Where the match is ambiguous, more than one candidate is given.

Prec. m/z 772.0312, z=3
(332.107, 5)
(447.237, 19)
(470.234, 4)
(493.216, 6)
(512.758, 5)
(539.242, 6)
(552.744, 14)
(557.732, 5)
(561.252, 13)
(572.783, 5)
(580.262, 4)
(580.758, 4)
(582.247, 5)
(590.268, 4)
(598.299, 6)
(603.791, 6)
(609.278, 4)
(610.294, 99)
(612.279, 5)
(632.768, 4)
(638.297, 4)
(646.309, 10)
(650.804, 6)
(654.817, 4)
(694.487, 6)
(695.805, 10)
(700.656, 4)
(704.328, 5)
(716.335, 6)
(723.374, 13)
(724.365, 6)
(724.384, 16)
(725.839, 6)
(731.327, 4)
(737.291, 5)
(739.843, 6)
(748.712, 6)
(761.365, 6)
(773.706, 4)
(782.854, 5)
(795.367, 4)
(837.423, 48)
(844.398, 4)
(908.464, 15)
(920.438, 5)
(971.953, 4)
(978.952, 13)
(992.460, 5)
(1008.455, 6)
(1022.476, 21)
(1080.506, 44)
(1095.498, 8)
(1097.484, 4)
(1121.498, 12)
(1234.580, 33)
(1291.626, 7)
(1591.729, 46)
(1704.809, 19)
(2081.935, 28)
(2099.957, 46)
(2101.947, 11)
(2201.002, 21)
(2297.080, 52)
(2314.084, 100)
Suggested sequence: LTGSYYHNANLGN(deam)ANIYSANR (98%)
Modified residues: deamidation on N13
Elemental formula: C100H148N30O34
Calculated mass: 2313.0774 Da
Precursor mass error: -2.4 ppm
Share of listed intensity explained: 65%
Cleavages seen: 10 of 20
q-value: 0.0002
Source protein: Porin (SAMN05444388_101124, A0A1M5FVJ1)
Protein's organism: Flavobacterium johnsoniae
Neutral mass: 2313.072 Da
Order taken from the database: G3-N10, S18-R21
Peak identities:
(332.107, 5) (n/a)
(447.237, 19) (y4)
(470.234, 4) (n/a)
(493.216, 6) (n/a)
(512.758, 5) (n/a)
(539.242, 6) (n/a)
(552.744, 14) (b10-NH3^2)
(557.732, 5) (n/a)
(561.252, 13) (b10^2)
(572.783, 5) (n/a)
(580.262, 4) (n/a)
(580.758, 4) (n/a)
(582.247, 5) (n/a)
(590.268, 4) (n/a)
(598.299, 6) (n/a)
(603.791, 6) (n/a)
(609.278, 4) (b11-NH3^2)
(610.294, 99) (y5)
(612.279, 5) (n/a)
(632.768, 4) (n/a)
(638.297, 4) (n/a)
(646.309, 10) (b12^2)
(650.804, 6) (n/a)
(654.817, 4) (n/a)
(694.487, 6) (n/a)
(695.805, 10) (n/a)
(700.656, 4) (y19^3)
(704.328, 5) (n/a)
(716.335, 6) (n/a)
(723.374, 13) (y6)
(724.365, 6) (n/a)
(724.384, 16) (n/a)
(725.839, 6) (n/a)
(731.327, 4) (n/a)
(737.291, 5) (n/a)
(739.843, 6) (n/a)
(748.712, 6) (n/a)
(761.365, 6) (n/a)
(773.706, 4) (n/a)
(782.854, 5) (n/a)
(795.367, 4) (n/a)
(837.423, 48) (y7)
(844.398, 4) (b16-NH3^2)
(908.464, 15) (y8)
(920.438, 5) (n/a)
(971.953, 4) (n/a)
(978.952, 13) (n/a)
(992.460, 5) (n/a)
(1008.455, 6) (n/a)
(1022.476, 21) (n/a)
(1080.506, 44) (y10)
(1095.498, 8) (n/a)
(1097.484, 4) (n/a)
(1121.498, 12) (b10)
(1234.580, 33) (b11)
(1291.626, 7) (b12)
(1591.729, 46) (b15)
(1704.809, 19) (b16)
(2081.935, 28) (y19-H2O)
(2099.957, 46) (y19)
(2101.947, 11) (n/a)
(2201.002, 21) (y20)
(2297.080, 52) (n/a)
(2314.084, 100) (precursor)

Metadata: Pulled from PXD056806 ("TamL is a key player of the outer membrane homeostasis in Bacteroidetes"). The biological source of the sample is Flavobacterium johnsoniae. Recorded for this sample: medium: CYE medium. Digestion was done with trypsin. The experiment used timsTOF Pro as its mass spectrometer.